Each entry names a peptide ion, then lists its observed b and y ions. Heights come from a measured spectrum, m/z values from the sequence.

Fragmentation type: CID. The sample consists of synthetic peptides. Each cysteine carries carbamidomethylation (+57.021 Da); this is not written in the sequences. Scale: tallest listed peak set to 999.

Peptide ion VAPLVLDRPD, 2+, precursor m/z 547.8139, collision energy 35
231.098	50	y2
381.250	20	b4
387.199	20	y3
462.761	999	y8++
480.318	70	b5
481.295	20	b9++
498.280	20	y9++
502.226	70	y4
593.402	50	b6
615.310	90	y5
708.429	20	b7
714.378	50	y6
864.530	110	b8
924.515	40	y8

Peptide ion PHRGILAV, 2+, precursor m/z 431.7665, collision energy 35
189.123	60	y2
235.119	50	b2
281.166	30	b5++
302.207	30	y3
337.708	300	b6++
373.227	999	b7++
383.240	120	y7++
391.220	20	b3
561.326	120	b5
628.414	70	y6
674.410	140	b6
745.447	70	b7
765.473	30	y7

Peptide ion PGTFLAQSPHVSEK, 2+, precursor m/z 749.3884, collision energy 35
256.129	60	b3
276.155	30	y2
363.187	290	y3
403.198	130	b4
456.233	20	y8++
462.256	130	y4
491.751	20	y9++
516.282	210	b5
518.764	30	b10++
548.293	40	y10++
568.298	60	b11++
587.319	170	b6
599.315	100	y5
611.814	40	b12++
621.828	40	y11++
672.351	100	y12++
676.336	150	b13++
696.367	609	y6
700.862	70	y13++
715.377	240	b7
783.400	639	y7
802.409	160	b8
899.462	30	b9
911.458	410	y8
982.495	999	y9
1036.521	170	b10
1095.579	380	y10
1135.589	410	b11
1222.621	80	b12
1242.648	110	y11
1351.664	50	b13
1400.717	10	y13

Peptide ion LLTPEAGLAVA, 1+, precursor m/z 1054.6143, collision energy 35
501.303	10	y6
625.356	30	b6
682.377	50	b7
727.398	260	y8
795.461	150	b8
828.446	100	y9
866.498	380	b9
965.567	999	b10